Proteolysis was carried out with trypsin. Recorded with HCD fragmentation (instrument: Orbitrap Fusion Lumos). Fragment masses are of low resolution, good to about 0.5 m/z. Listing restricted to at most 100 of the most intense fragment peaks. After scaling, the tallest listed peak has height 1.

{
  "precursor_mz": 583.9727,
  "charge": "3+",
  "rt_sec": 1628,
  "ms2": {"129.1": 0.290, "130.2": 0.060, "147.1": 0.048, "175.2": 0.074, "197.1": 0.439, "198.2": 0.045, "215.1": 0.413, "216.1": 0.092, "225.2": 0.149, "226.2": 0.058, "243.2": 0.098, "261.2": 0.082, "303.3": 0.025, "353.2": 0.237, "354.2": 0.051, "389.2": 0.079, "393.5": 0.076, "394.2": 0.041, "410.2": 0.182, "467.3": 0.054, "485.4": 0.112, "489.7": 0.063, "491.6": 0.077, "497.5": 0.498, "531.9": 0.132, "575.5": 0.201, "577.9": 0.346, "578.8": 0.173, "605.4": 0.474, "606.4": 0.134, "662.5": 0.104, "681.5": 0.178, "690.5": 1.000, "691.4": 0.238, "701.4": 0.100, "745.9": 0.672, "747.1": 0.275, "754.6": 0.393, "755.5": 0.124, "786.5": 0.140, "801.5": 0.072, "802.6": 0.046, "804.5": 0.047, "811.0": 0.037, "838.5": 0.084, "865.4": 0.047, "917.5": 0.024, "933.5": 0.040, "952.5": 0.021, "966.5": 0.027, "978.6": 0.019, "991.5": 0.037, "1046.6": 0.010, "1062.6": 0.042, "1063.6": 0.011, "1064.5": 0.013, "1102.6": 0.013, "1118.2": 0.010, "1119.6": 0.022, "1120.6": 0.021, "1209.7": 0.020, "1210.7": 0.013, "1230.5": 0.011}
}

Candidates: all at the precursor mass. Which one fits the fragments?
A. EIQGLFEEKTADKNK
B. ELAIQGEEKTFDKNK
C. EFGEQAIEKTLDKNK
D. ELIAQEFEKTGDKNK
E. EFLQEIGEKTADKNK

Final answer: A, EIQGLFEEKTADKNK. Matching b and y ions: 17 for A, 9 for B, 7 for C, 9 for D and 10 for E.

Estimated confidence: secure
Ion assignments:
y1-H2O+ 129.1
y1+ 147.1
a2+ 215.1
b2-H2O+ 225.2
b2+ 243.2
y2+ 261.2
b3-H2O+ 353.2
y3+ 389.2
b4-H2O+ 410.2
y8++ 467.3
b13+++ 497.5
y9++ 531.9
y5+ 575.5
parent-H2O+++ 577.9
y10++ 605.4
b12++ or y12-H2O++ 681.5
y12++ 690.5
y13++ 754.6
y7-H2O+ 786.5
y7+ 804.5
y14++ 811.0
y8+ 933.5
y9+ 1062.6
y9+ isotope 1063.6
y10+ 1209.7
y10+ isotope 1210.7